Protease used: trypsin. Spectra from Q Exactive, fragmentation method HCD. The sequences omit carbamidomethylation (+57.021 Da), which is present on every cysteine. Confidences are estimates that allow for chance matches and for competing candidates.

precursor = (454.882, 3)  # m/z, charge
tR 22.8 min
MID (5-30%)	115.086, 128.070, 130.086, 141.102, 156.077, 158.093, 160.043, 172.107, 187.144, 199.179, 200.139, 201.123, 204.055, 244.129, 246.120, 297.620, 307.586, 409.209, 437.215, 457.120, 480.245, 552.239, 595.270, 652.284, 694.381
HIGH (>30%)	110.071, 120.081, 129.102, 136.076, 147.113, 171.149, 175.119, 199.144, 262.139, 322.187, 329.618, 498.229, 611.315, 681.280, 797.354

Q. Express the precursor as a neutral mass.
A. 1361.624 Da = 3 × (m/z − 1.00728).

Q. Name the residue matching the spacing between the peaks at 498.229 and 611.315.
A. It works out to 113.086, which fits leucine or isoleucine (L/I) (residue mass 113.084).

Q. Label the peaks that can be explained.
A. y1 (175.119), y2 (322.187), y3 (437.215), y4 (552.239), y5 (681.280), b4 (498.229), b5 (611.315), y1-NH3 (158.093), F immonium (120.081)

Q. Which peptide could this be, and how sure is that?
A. RPEDLAEDDFR, 99%